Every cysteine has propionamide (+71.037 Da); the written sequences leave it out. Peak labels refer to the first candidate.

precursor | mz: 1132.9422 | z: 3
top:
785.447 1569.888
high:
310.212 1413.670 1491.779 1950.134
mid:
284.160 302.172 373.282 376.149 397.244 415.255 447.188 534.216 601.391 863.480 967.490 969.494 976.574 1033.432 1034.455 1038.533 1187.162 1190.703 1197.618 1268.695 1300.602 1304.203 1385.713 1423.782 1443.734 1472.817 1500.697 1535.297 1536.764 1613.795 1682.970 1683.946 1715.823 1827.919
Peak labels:
  373.282 y3
  601.391 y5
  863.480 y7
  976.574 y8
  1190.703 y10
  1569.888 y14
  785.447 y14^2+
  1682.970 y15
  1950.134 y18
  1187.162 y23^2+
  1268.695 y24^2+
  1304.203 y25^2+
  1491.779 y28^2+
  1535.297 y29^2+
  415.255 b4
  1827.919 b18
  310.212 b3-18
  397.244 b4-18
  284.160 int(TIS-18)
  302.172 int(TIS)
  376.149 int(PDY)
  447.188 int(PDYA)
Sequences that fit: {"LTISPDYAYGATGHPGIIPPNATLIFDVELLK": "fairly high, 90%"}
Formula: C159H246N36O46
Mass error: +0.9 ppm
Matched intensity: 69%
Order not shown by the fragments: L1-I3, P5-Y7, G10-H14, P15-I17, P19-A22, T23-L24, F26-D27, V28-E29, L30-K32

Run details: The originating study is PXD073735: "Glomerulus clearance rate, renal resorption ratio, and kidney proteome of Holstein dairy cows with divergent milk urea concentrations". Sample origin: Bos taurus. Conditions of this sample: strain: German Holstein; material: kidney cortex and medulla; medium: total mixed ration, 15% crude protein. The protease used was trypsin. Run on Q Exactive HF.